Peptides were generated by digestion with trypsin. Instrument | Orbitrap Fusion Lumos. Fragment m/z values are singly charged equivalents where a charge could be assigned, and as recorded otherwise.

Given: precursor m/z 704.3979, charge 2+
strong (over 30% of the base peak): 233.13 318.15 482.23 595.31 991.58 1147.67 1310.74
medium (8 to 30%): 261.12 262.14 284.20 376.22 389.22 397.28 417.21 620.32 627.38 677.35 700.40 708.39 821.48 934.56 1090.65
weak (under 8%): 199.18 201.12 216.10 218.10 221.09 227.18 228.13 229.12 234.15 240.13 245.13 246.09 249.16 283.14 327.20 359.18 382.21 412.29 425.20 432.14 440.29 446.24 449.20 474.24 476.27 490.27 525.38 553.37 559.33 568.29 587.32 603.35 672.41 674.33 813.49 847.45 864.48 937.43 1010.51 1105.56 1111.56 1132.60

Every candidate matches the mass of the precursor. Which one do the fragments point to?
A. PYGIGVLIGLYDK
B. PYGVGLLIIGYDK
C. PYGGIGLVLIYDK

It is B, PYGVGLLIIGYDK.

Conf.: 0.99
Ions assigned: 1147.67 y(11)+ | 233.13 a(2)+ | 991.58 y(9)+ | 1310.74 y(12)+ | 318.15 b(3)+ | 595.31 y(5)+ | 482.23 y(4)+ | 261.12 b(2)+ | 821.48 y(7)+ | 708.39 y(6)+ | 389.22 a(4)+ | 1090.65 y(10)+ | 417.21 b(4)+ | 397.28 GLLI internal | 934.56 y(8)+ | 262.14 y(2)+ | 700.40 b(7)+ | 284.20 GLL internal | 559.33 a(6)+ | 587.32 b(6)+ | 813.49 b(8)+ | 425.20 y(3)+ | 221.09 YG internal | 199.18 LL-CO internal | 449.20 IGYD internal | 446.24 a(5)+ | 227.18 LL internal | 327.20 GVGL internal | 672.41 a(7)+ | 474.24 b(5)+